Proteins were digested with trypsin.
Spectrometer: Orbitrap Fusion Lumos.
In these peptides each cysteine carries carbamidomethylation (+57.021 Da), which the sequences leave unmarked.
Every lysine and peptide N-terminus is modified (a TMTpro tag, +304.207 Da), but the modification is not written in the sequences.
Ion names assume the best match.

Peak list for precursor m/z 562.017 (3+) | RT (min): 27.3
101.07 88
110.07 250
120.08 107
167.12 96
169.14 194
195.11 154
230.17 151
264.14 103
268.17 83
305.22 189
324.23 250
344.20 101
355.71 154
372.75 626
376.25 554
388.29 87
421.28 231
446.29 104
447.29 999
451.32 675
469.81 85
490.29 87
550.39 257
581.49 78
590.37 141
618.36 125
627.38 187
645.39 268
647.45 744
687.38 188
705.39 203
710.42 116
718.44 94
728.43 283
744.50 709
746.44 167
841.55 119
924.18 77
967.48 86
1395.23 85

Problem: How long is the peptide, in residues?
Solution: Peptide length = 11 residues.

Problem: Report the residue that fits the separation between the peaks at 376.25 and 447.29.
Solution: Observed 71.04, residue mass 71.04, matched to alanine (A).

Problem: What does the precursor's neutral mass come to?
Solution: Take the m/z, subtract 1.00728, multiply what remains by 3, and you get 1683.029 Da.

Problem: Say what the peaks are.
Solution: y1 +K 451.32; y2 +V 550.39; y3 +P 647.45; y3^2+ 324.23; y4 +P 744.50; y4^2+ 372.75; y5 +P 841.55; y5^2+ 421.28; y6^2+ +P 469.81; b1 +A 376.25; b2 +A 447.29; b4 +PT 645.39; b5 +T 746.44; b4-18 627.38; b5-18 728.43; a5 718.44; int(PP-28) 167.12; int(PP) 195.11; tag ion 305.22

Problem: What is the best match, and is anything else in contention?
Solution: AAPTTPPPPVK
Chance of being right: 0.99

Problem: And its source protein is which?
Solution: NCK-interacting protein with SH3 domain (Nckipsd, Q9ESJ4), residues 170 to 180.